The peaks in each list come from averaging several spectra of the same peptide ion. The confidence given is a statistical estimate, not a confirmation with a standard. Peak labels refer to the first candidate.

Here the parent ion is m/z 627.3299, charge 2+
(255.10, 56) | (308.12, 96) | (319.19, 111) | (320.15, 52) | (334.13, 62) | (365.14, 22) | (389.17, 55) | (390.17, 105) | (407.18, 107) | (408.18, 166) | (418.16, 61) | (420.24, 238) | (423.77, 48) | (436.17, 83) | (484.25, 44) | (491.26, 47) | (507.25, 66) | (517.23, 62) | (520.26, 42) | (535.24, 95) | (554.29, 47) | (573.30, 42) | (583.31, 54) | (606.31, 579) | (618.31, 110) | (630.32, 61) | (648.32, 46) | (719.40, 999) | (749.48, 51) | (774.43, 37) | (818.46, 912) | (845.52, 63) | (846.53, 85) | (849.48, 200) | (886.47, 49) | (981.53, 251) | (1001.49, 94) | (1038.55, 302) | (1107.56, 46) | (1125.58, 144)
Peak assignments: 719.40 y(6), 818.46 y(7), 606.31 y(5), 1038.55 y(9), 981.53 y(8), 420.24 y(4), 408.18 a(5), 1125.58 y(10), 319.19 y(3), 618.31 prec-18^2+, 407.18 internal SGYV, 308.12 internal SGY, 535.24 b(6), 436.17 b(5), 507.25 a(6), 517.23 b(6)-18, 630.32 b(7)-18, 418.16 b(5)-18, 255.10 b(4)-18, 389.17 internal WTT, 320.15 internal GYV, 491.26 y(8)^2+, 554.29 y(10)-18^2+, 648.32 b(7)
Interpretation: GASGYVLWTTAK (almost certain)
PTMs: none
Cleavages seen: 8 of 11

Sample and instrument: organism=Zea mays. Fragmentation = CID.